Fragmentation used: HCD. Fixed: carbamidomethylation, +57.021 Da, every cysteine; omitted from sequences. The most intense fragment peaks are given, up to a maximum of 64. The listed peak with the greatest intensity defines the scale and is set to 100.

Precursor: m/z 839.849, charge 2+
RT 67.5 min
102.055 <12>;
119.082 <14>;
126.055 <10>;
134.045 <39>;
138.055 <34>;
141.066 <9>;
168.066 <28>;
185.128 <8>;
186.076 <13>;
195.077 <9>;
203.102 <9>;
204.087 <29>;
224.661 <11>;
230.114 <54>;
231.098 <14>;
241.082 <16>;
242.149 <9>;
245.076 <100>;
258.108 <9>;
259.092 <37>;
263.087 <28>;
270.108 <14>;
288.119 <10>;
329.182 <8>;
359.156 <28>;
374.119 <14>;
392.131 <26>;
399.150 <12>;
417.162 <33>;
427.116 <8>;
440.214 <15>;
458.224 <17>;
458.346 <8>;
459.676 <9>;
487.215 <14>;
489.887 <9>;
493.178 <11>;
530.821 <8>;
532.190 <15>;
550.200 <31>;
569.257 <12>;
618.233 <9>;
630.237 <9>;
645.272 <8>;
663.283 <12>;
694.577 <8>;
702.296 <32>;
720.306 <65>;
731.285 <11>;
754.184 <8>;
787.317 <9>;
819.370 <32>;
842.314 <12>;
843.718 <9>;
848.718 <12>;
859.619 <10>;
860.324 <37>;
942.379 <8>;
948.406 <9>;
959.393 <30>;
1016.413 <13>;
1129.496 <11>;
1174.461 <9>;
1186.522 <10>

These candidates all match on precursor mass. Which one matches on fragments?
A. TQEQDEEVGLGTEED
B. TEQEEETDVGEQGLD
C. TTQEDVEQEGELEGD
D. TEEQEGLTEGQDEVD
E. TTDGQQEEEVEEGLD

Choice A, TQEQDEEVGLGTEED. Number of matched b and y ions: 18 for A, 3 for B, 2 for C, 2 for D and 2 for E.

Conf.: 99%
Peak labels:
102.055,imm(E)
134.045,y1
203.102,internal TE-CO
230.114,b2
231.098,internal TE
241.082,internal EE-H2O
245.076,y2-H2O
258.108,internal QE
259.092,internal EE
263.087,y2
270.108,internal GTE-H2O
288.119,internal GTE
329.182,internal GLGT
359.156,b3
374.119,y3-H2O
392.131,y3
417.162,internal GTEE
487.215,b4
493.178,y4
532.190,y5-H2O
550.200,y5
645.272,y6-H2O
663.283,y6
702.296,y7-H2O
720.306,y7
731.285,b6
819.370,y8
842.314,b7-H2O
860.324,b7
942.379,b8-NH3
948.406,y9
959.393,b8
1016.413,b9
1129.496,b10
1186.522,b11